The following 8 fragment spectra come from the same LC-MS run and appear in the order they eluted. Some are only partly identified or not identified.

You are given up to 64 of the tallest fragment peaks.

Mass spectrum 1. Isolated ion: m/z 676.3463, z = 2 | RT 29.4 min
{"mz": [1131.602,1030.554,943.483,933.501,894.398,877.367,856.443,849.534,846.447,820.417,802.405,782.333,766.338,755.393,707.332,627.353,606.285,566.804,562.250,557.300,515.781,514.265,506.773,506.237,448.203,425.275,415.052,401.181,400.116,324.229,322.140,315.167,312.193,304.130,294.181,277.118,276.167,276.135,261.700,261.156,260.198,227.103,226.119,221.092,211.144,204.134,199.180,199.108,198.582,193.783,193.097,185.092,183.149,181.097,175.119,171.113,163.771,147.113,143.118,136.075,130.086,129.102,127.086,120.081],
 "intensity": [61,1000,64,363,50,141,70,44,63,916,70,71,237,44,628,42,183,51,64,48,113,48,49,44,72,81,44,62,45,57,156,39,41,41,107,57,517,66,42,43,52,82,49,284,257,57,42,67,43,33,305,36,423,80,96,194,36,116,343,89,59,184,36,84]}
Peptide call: GYTPILTTNDTR (very strong, 99%)
Molecular formula: C58H94N16O21
Matched intensity: 72%
Peak labels:
- 136.075: immonium Y
- 171.113: int TP-CO
- 175.119: y1
- 181.097: int TP-H2O
- 183.149: int PI-CO
- 193.097: a2
- 199.108: int TP
- 211.144: int PI
- 221.092: b2
- 276.167: y2
- 294.181: int TPI-H2O
- 304.130: b3-H2O
- 312.193: int TPI
- 322.140: b3
- 324.229: int PIL
- 401.181: b4-H2O
- 425.275: int TPIL
- 506.773: y9-H2O++
- 514.265: b5-H2O
- 515.781: y9++
- 557.300: y10-H2O++
- 606.285: y5
- 627.353: b6-H2O
- 707.332: y6
- 802.405: y7-H2O
- 820.417: y7
- 933.501: y8
- 943.483: b9-H2O
- 1030.554: y9
- 1131.602: y10

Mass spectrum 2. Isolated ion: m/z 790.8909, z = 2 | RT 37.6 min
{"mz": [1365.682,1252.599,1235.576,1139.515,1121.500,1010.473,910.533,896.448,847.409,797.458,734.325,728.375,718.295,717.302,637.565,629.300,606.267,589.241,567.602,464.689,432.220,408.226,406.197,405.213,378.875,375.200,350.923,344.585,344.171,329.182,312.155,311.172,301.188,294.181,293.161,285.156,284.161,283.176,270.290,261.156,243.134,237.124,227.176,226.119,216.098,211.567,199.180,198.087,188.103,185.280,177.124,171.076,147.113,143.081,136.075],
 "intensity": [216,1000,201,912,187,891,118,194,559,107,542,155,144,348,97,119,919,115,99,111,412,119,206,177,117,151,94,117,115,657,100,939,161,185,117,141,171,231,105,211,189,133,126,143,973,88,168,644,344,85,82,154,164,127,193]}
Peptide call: NTILEYLQC[Propionamide]GNNK (strong, 90%)
Molecular formula: C67H109N19O23S
Matched intensity: 77%
Peak labels:
- 136.075: immonium Y
- 147.113: y1
- 188.103: a2
- 198.087: b2-H2O
- 199.180: int IL-CO
- 216.098: b2
- 227.176: int IL
- 243.134: int LE
- 261.156: y2
- 301.188: a3
- 311.172: b3-H2O
- 312.155: b3-NH3
- 329.182: b3
- 375.200: y3
- 405.213: int YLQ
- 406.197: int LEY
- 432.220: y4
- 589.241: y5-NH3
- 606.267: y5
- 717.302: y6-NH3
- 734.325: y6
- 847.409: y7
- 1010.473: y8
- 1121.500: y9-H2O
- 1139.515: y9
- 1235.576: y10-NH3
- 1252.599: y10
- 1365.682: y11

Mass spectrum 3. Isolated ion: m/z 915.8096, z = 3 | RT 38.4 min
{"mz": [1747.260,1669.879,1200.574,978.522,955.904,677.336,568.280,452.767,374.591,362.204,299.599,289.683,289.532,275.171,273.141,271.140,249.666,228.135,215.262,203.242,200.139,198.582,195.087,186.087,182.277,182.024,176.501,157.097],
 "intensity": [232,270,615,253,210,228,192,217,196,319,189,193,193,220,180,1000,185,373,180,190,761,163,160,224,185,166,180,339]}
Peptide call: GVNIYNQTTLALQKSFTTSTDVSGAK picked at isotope +1 (strong, 90%)
Molecular formula: C119H194N32O42
Matched intensity: 45%
Peak labels:
- 157.097: b2
- 200.139: y2-H2O
- 271.140: b3
- 275.171: y3
- 362.204: y4
- 978.522: y19++
- 1200.574: y12

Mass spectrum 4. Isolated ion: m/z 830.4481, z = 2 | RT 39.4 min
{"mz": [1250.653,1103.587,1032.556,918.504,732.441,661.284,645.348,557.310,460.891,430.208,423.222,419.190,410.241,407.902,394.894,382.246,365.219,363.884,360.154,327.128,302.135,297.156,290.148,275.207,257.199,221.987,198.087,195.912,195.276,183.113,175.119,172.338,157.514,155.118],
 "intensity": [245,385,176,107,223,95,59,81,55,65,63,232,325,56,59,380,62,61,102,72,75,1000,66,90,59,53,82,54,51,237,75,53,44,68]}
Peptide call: [Delta:H(2)C(2)]-VGNLFANADGTWIKK (strong, 85%)
Matched intensity: 69%
Peak labels:
- 155.118: a2
- 183.113: b2
- 257.199: y2-H2O
- 275.207: y2
- 297.156: b3
- 382.246: a4
- 410.241: b4
- 557.310: b5
- 732.441: y6
- 918.504: y8
- 1032.556: y9
- 1103.587: y10
- 1250.653: y11

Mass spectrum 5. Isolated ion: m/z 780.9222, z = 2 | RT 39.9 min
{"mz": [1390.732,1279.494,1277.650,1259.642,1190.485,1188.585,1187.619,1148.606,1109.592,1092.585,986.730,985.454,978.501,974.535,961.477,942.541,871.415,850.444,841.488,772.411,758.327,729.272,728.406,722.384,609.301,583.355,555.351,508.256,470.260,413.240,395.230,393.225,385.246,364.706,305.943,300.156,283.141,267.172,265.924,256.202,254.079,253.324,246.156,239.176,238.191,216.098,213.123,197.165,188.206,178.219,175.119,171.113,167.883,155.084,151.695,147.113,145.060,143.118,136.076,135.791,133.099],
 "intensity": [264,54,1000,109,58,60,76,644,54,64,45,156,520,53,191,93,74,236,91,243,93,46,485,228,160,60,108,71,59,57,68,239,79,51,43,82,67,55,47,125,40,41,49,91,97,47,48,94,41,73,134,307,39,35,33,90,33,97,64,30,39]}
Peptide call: [Acetyl]-KIEGIQQITDFAR (strong, 90%)
Molecular formula: C69H113N19O22
Matched intensity: 64%
Peak labels:
- 143.118: a1
- 171.113: b1
- 175.119: y1
- 246.156: y2
- 256.202: a2
- 267.172: b2-NH3
- 300.156: int IEG
- 385.246: a3
- 393.225: y3
- 395.230: b3-H2O
- 413.240: b3
- 470.260: b4
- 508.256: y4
- 609.301: y5
- 722.384: y6
- 772.411: precursor-NH3++
- 850.444: y7
- 961.477: y8-NH3
- 978.501: y8
- 1148.606: y10
- 1259.642: y11-H2O
- 1277.650: y11
- 1390.732: y12

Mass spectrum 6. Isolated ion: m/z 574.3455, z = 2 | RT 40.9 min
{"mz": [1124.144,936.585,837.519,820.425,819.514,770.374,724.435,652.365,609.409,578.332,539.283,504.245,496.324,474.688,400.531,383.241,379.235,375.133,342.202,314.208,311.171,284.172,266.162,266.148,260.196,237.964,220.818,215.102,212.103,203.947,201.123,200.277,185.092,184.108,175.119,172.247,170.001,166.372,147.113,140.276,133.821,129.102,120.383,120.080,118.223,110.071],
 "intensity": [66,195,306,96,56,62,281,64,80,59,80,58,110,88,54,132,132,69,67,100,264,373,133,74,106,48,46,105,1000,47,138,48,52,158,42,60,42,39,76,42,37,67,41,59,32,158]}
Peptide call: [Delta:H(2)C(2)]-ANVLDILVHK (strong, 85%)
Matched intensity: 66%
Peak labels:
- 110.071: immonium H
- 129.102: y1-H2O
- 147.113: y1
- 184.108: a2
- 212.103: b2
- 266.162: y2-H2O
- 284.172: y2
- 311.171: b3
- 342.202: int LDI
- 383.241: y3
- 496.324: y4
- 539.283: b5
- 609.409: y5
- 652.365: b6
- 724.435: y6
- 819.514: y7-H2O
- 837.519: y7
- 936.585: y8

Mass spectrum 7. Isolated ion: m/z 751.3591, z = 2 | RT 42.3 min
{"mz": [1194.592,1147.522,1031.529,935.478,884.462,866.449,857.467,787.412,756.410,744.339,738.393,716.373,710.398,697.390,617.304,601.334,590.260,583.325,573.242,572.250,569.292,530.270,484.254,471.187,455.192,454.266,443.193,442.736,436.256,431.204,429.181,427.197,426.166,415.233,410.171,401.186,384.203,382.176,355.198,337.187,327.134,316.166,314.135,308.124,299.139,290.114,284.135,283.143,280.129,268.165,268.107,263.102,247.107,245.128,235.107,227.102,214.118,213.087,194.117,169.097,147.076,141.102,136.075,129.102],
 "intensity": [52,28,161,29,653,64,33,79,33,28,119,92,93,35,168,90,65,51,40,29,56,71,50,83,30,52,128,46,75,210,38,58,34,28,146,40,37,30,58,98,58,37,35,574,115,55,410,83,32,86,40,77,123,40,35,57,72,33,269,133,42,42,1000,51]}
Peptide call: SGYYFPAVSVFHQ (very strong, 99%)
Molecular formula: C73H96N16O19
Matched intensity: 69%
Peak labels:
- 136.075: immonium Y
- 141.102: int PA-CO
- 147.076: y1
- 169.097: int PA
- 245.128: int FP
- 268.165: int PAV
- 280.129: a3
- 284.135: y2
- 290.114: b3-H2O
- 299.139: int YY-CO
- 308.124: b3
- 316.166: int FPA
- 327.134: int YY
- 355.198: int PAVS
- 384.203: int VFH
- 415.233: int FPAV
- 431.204: y3
- 442.736: y8++
- 443.193: a4
- 454.266: int PAVSV
- 471.187: b4
- 530.270: y4
- 601.334: int PAVSVF
- 617.304: y5
- 716.373: y6
- 787.412: y7
- 866.449: y8-H2O
- 884.462: y8
- 1031.529: y9
- 1194.592: y10

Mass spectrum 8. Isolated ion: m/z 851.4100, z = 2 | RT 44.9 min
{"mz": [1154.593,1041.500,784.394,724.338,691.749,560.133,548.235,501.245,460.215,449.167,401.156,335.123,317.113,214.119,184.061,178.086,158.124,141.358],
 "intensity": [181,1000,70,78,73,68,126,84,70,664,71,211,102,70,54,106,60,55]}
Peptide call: [Acetyl]-YENVIPTINDYYR (weak, 40%)
Peak labels:
- 178.086: a1
- 214.119: int NV
- 317.113: b2-H2O
- 335.123: b2
- 449.167: b3
- 501.245: y3
- 548.235: b4
- 1041.500: y8
- 1154.593: y9

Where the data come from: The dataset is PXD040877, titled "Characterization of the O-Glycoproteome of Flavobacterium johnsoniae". The origin of the sample is Flavobacterium johnsoniae UW101. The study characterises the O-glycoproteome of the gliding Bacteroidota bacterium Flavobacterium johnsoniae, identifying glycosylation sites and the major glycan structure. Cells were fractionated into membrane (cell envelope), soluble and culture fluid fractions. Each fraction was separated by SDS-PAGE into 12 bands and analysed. The sample: strain: UW101; extract: SDS-PAGE gel bands, trypsin digest. The enzyme used for digestion was trypsin. The spectra were recorded on Orbitrap Fusion Lumos.